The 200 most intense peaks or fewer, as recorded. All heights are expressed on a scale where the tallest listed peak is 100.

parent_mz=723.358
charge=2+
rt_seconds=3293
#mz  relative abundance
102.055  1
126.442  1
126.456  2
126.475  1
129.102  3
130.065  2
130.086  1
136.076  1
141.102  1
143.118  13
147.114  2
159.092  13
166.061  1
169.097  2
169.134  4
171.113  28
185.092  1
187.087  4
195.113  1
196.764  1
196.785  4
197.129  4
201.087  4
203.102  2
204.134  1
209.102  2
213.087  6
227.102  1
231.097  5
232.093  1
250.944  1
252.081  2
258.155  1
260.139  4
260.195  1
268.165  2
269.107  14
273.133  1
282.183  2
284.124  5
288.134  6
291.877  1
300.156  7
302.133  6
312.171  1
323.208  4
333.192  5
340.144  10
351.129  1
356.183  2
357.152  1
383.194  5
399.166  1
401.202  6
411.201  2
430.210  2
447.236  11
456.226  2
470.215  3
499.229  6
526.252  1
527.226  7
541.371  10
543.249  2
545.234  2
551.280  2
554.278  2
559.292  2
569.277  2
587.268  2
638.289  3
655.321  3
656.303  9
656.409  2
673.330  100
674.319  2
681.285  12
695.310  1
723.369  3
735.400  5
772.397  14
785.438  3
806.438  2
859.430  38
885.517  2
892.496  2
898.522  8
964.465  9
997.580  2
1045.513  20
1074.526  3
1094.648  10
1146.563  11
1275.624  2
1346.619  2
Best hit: VAETWSVPENWK
Confidence: 0.99
Elemental formula: C67H96N16O20; Calculated mass: 1444.6987 Da; Bond coverage: 10 of 11; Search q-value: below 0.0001; Source protein: Nitroreductase domain-containing protein (SMACR_02558, A0A8S8ZEZ1); Protein positions: 224-235; Taxon: Sordaria macrospora
Peaks accounted for:
147.114  y1
333.192  y2
447.236  y3
673.330  y5
772.397  y6
859.430  y7
1045.513  y8
1146.563  y9
1346.619  y11
171.113  b2
300.156  b3
401.202  b4
674.319  b6
129.102  y1-H2O
130.086  y1-NH3
430.210  y3-NH3
655.321  y5-H2O
383.194  b4-H2O
569.277  b5-H2O
656.303  b6-H2O
143.118  a2
169.134  internal VP-CO
197.129  internal VP
201.087  internal AE
203.102  internal ET-CO
213.087  internal ET-H2O
227.102  internal PE
231.097  internal ET
260.139  internal TW-CO
284.124  internal AET-H2O
288.134  internal TW
302.133  internal AET
527.226  internal PENW
102.055  imm E
159.092  imm W
Further peaks fit a co-eluting peptide: MHAPPKPTDVPVIEDPAILK [z=3] - y2 260.195, b2 269.107, b3 340.144, y5 541.371, y7 785.438, y8 898.522, y10 1094.648

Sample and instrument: Sample organism: Sordaria macrospora. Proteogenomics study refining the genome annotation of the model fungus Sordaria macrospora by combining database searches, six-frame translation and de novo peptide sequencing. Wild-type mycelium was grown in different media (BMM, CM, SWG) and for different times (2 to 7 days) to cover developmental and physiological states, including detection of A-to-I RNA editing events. Experimental condition: strain: R19027 (wild type); genotype: wild type; genome: PRJNA391581; material: mycelium; time: 7 days; medium: BMM liquid medium; method: trypsin digestion, pH 8. Protease: trypsin.